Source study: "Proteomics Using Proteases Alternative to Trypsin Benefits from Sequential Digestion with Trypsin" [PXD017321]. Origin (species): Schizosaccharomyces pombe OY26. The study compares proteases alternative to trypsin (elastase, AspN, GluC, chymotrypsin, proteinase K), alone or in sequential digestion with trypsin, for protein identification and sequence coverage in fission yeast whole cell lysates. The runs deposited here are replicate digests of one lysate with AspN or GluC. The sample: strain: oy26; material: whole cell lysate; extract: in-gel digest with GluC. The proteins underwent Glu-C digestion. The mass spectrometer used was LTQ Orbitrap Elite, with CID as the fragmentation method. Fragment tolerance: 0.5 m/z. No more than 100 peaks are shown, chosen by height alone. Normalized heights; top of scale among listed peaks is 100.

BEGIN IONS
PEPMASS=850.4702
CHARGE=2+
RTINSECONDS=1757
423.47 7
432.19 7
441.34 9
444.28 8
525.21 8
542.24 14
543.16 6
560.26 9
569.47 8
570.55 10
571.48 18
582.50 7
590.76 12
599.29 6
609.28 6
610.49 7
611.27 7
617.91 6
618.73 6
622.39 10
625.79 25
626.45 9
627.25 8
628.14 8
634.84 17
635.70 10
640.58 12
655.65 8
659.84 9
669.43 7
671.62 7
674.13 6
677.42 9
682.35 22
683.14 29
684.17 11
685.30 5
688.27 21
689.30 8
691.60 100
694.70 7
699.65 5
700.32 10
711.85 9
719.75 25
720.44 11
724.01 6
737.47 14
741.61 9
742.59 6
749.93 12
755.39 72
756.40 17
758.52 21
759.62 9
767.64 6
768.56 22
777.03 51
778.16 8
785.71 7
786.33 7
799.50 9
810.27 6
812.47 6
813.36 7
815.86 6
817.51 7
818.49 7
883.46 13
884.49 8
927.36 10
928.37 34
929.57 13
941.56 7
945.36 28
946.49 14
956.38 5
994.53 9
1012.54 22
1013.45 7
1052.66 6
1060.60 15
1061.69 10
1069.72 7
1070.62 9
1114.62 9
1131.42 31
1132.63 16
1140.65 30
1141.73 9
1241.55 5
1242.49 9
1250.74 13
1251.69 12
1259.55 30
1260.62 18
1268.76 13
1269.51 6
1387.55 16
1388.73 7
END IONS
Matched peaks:
691.60,b12^2
755.39,b7
777.03,b14^2
928.37,y8-NH3
1131.42,y10
1140.65,b10
1259.55,y11
945.36,y8
1012.54,b9
758.52,y13^2
688.27,y6
1260.62,y11 iso1
756.40,b7 iso1
1387.55,y12
946.49,y8 iso1
737.47,b7-H2O
929.57,y8-NH3 iso1
1268.76,b11
1250.74,b11-H2O
883.46,b8
1251.69,b11-H2O iso1
622.39,b6-H2O
927.36,y8-H2O
560.26,y5
994.53,b9-H2O
441.34,b4
1141.73,b10 iso1
1242.49,y11-NH3
569.47,b5
689.30,y6 iso1
884.49,b8 iso1
1388.73,y12 iso1
1013.45,b9 iso1
432.19,y4
1241.55,y11-H2O
Putative IDs:
#1 ALKKKADQEKQIGNE	99%
Chemical formula: C72H126N22O25; Error: -0.4 ppm; Matched intensity: 53%; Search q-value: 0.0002; Source protein: Heat shock protein sti1 homolog (sti1, Q9USI5); Organism: Schizosaccharomyces pombe